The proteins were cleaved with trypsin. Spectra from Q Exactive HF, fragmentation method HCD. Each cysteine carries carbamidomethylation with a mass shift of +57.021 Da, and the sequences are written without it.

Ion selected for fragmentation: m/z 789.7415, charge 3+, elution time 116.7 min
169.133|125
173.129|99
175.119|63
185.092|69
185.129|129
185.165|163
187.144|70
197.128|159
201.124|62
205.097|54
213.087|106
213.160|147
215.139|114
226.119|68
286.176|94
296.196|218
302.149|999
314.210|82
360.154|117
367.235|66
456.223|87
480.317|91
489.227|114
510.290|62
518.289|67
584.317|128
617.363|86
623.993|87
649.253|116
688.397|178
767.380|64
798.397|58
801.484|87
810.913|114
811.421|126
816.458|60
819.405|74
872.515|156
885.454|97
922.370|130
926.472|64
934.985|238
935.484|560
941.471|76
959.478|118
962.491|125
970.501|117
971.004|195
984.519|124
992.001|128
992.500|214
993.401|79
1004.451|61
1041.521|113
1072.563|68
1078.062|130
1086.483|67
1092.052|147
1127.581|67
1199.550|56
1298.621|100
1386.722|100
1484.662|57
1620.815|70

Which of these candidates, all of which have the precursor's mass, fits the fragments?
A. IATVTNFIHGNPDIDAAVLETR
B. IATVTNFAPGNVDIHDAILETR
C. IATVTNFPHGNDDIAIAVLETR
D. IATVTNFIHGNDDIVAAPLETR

C, sequence IATVTNFPHGNDDIAIAVLETR.

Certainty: 90%
Matched peaks: 175.119 y1; 518.289 y4; 617.363 y5; 688.397 y6; 801.484 y7; 872.515 y8; 1386.722 y13; 1620.815 y15; 810.913 y15 2+; 941.471 y17 2+; 992.001 y18 2+; 1041.521 y19 2+; 1092.052 y20 2+; 1127.581 y21 2+; 185.129 b2; 286.176 b3; 367.235 b4-H2O; 811.421 y15 2+ M+1; 992.500 y18 2+ M+1